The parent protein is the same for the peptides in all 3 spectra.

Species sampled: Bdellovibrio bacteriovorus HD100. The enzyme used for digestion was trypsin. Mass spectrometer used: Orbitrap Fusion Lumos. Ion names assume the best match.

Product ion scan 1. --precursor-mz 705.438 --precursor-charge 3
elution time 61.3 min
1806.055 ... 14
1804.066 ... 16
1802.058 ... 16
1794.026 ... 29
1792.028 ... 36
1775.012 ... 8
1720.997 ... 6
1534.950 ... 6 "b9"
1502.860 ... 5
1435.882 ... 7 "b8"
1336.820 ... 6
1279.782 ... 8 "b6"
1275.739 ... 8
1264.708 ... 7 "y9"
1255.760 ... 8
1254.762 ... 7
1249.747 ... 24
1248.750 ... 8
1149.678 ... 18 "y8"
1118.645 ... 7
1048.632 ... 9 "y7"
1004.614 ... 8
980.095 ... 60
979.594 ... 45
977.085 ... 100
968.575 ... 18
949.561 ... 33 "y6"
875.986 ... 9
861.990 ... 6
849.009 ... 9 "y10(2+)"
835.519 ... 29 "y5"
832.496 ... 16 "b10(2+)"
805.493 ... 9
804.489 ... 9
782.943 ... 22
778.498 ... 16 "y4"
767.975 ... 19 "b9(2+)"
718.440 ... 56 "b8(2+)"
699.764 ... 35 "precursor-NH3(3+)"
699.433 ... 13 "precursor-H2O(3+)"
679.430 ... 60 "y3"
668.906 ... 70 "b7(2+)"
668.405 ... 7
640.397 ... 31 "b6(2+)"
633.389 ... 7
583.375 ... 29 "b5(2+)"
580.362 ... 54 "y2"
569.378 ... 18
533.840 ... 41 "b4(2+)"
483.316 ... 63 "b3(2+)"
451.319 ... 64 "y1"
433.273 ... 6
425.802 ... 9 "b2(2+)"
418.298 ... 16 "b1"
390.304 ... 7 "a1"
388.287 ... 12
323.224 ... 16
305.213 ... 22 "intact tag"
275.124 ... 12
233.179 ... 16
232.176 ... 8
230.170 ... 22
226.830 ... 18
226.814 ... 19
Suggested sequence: (tmtpro)-LK(tmtpro)DTVNGVVEK(tmtpro)
Conf.: near certain
Other contenders: none

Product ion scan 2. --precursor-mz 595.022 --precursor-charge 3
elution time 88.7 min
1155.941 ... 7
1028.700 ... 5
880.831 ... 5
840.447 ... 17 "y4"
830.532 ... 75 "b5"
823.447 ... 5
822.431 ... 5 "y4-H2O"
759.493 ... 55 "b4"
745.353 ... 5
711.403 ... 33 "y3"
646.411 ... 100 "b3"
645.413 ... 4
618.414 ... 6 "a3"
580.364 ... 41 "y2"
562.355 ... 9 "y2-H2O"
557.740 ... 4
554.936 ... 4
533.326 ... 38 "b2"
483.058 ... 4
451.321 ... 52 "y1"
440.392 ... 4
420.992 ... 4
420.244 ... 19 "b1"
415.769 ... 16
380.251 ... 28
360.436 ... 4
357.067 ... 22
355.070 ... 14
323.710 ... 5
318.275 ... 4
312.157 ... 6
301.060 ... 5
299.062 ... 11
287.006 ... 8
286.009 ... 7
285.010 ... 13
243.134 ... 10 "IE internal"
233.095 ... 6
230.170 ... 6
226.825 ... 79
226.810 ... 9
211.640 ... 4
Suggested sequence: (tmtpro)-DILLAIEMEK(tmtpro)
Conf.: near certain
Other contenders: none

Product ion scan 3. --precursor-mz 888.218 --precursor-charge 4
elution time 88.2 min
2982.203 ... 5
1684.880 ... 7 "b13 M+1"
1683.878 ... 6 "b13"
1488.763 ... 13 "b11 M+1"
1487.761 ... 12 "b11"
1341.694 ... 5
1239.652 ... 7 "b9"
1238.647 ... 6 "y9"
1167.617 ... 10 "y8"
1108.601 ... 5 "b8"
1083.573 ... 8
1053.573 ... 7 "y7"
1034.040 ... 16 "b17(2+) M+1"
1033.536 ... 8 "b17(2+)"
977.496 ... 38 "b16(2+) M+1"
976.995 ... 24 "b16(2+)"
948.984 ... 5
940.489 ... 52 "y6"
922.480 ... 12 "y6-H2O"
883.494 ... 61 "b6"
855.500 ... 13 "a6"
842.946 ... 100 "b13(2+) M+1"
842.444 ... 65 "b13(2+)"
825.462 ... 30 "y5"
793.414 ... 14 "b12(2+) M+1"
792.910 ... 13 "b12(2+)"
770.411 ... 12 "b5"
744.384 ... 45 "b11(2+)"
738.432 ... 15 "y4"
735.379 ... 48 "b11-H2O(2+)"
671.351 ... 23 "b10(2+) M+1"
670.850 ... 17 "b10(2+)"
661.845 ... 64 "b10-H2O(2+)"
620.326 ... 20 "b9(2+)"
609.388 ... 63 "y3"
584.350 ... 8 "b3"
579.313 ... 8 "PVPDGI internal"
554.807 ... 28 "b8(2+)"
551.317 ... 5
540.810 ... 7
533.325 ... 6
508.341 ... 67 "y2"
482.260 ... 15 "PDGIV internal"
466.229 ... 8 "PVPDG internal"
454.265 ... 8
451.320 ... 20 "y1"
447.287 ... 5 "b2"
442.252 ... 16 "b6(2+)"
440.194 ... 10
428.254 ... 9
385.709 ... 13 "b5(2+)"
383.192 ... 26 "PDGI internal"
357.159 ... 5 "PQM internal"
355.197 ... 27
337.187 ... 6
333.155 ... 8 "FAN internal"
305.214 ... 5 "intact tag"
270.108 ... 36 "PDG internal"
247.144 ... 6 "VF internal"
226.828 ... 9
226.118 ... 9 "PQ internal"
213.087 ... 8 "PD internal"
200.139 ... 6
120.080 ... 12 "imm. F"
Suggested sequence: (tmtpro)-AAHEGLPQMTFPVPDGIVFANIDSETGK(tmtpro)
Conf.: near certain
Other contenders: none

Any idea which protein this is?
Penicillin-binding protein 1A (mrcA, Q6MRC8).

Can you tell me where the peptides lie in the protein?
DILLAIEMEK (148-157), LKDTVNGVVEK (385-395), AAHEGLPQMTFPVPDGIVFANIDSETGK (831-858).

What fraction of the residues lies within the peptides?
5% coverage, from 49 of 898 residues.